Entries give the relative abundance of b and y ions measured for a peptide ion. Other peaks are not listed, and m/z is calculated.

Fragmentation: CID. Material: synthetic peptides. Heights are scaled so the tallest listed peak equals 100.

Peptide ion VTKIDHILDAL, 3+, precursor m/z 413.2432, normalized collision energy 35
132.102 [4] = y1
201.123 [1] = b2
398.714 [7] = y7++
404.240 [2] = b7++
460.782 [1] = b8++
518.295 [7] = b9++
519.303 [1] = y9++
553.814 [100] = b10++

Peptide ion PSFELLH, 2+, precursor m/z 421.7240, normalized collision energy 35
156.077 [69] = y1
185.092 [35] = b2
256.147 [2] = y4++
269.161 [10] = y2
329.682 [5] = y5++
332.160 [5] = b3
382.245 [15] = y3
461.203 [15] = b4
511.287 [22] = y4
574.287 [17] = b5
658.356 [100] = y5
687.371 [30] = b6
745.388 [54] = y6

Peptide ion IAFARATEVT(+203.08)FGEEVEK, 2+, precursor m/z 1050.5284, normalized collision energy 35
332.197 [1] = b3
375.224 [21] = y3
504.266 [40] = y4
559.335 [20] = b5
620.801 [1] = y9++
630.372 [8] = b6
632.333 [2] = b10++
633.309 [10] = y5
685.322 [1] = y10++
690.330 [45] = y6
705.867 [1] = b11++
731.420 [16] = b7
798.899 [1] = b13++
837.399 [34] = y7
849.415 [4] = y13++
860.462 [83] = b8
863.420 [2] = b14++
884.934 [1] = y14++
912.954 [2] = b15++
958.468 [8] = y15++
959.531 [100] = b9
977.476 [5] = b16++
993.986 [3] = y16++
1141.526 [18] = y8
1240.594 [25] = y9
1263.658 [17] = b10
1369.637 [4] = y10
1410.726 [13] = b11
1467.748 [2] = b12
1470.685 [3] = y11
1541.722 [6] = y12
1596.790 [26] = b13
1697.823 [1] = y13
1725.833 [23] = b14
1768.860 [16] = y14
1824.901 [22] = b15
1953.944 [14] = b16

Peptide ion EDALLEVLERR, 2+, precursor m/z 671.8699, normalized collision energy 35
316.114 [2] = b3
331.220 [11] = y2
336.711 [3] = y5++
401.233 [2] = y6++
429.198 [2] = b4
457.775 [2] = y7++
460.263 [1] = y3
514.317 [3] = y8++
542.282 [2] = b5
549.835 [100] = y9++
573.347 [1] = y4
607.349 [14] = y10++
770.393 [3] = b7
801.458 [2] = y6
883.477 [2] = b8
914.542 [1] = y7
1012.520 [3] = b9
1168.621 [5] = b10

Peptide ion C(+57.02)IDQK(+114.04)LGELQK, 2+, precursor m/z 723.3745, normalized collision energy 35
274.122 [14] = b2
275.171 [8] = y2
287.663 [1] = y5++
344.205 [2] = y6++
380.176 [2] = b5++
388.255 [26] = y3
389.149 [21] = b3
436.718 [2] = b6++
465.274 [2] = y7++
517.208 [33] = b4
529.750 [7] = b8++
574.320 [100] = y5
586.817 [21] = y9++
643.359 [6] = y10++
650.322 [10] = b10++
687.404 [65] = y6
759.345 [17] = b5
872.429 [35] = b6
929.451 [42] = b7
1057.600 [16] = y8
1058.494 [28] = b8
1171.578 [13] = b9
1172.627 [60] = y9
1299.636 [23] = b10

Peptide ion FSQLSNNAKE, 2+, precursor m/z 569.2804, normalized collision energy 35
235.108 [16] = b2
276.155 [20] = y2
288.143 [1] = y5++
331.659 [1] = y6++
347.193 [16] = y3
363.166 [27] = b3
388.201 [4] = y7++
452.230 [42] = y8++
461.235 [20] = y4
476.250 [47] = b4
495.754 [64] = b9++
563.282 [4] = b5
575.278 [4] = y5
662.310 [100] = y6
677.325 [8] = b6
775.394 [76] = y7
791.368 [10] = b7
862.405 [32] = b8
903.453 [26] = y8
990.485 [33] = y9